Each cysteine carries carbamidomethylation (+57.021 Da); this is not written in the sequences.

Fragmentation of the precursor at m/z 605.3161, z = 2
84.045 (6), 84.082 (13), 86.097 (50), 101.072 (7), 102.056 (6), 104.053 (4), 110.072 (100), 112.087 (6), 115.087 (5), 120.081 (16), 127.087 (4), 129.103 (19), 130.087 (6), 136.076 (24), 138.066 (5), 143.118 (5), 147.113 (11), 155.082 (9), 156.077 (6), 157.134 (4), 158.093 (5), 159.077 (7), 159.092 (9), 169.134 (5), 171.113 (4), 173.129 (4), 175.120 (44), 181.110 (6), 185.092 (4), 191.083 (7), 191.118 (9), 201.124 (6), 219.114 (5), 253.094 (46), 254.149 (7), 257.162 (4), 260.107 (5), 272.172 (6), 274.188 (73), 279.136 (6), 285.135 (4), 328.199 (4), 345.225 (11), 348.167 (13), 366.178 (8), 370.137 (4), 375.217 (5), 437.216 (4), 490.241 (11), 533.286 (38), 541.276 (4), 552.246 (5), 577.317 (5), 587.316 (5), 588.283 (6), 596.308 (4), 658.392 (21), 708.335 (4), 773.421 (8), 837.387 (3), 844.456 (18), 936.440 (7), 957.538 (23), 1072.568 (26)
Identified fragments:
* 175.12 = y1
* 274.19 = y2
* 658.39 = y6
* 773.42 = y7
* 844.46 = y8
* 957.54 = y9
* 1072.57 = y10
* 253.09 = b2
* 366.18 = b3
* 437.22 = b4
* 552.25 = b5
* 708.34 = b7
* 936.44 = b9
* 158.09 = y1-17
* 257.16 = y2-17
* 348.17 = b3-18
* 596.31 = prec-18^2
* 86.10 = imm. L/I
* 110.07 = imm. H
* 112.09 = imm. R-17
Candidates, best first:
1. HDLADGVLDVR - 0.99
Modified residues: none
Precursor mass error: +2.2 ppm
Matched intensity: 58%
Protein match: Lipid kinase BmrU (bmrU, A0ABY3YV39)
Protein positions: 430-440
Species: Streptomyces rimosus
Measured neutral mass: 1208.618 Da
Order not shown by the fragments: G6-V7, L8-D9

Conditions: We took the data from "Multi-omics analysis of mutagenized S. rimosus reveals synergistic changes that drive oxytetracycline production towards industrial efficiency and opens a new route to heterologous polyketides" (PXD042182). This one is from Streptomyces rimosus subsp. rimosus. Experimental condition: material: cells. Protease used: trypsin. Data were collected on Q Exactive HF. The peak lists were processed by MaxQuant, which moves fragments of known charge to their 1+ m/z.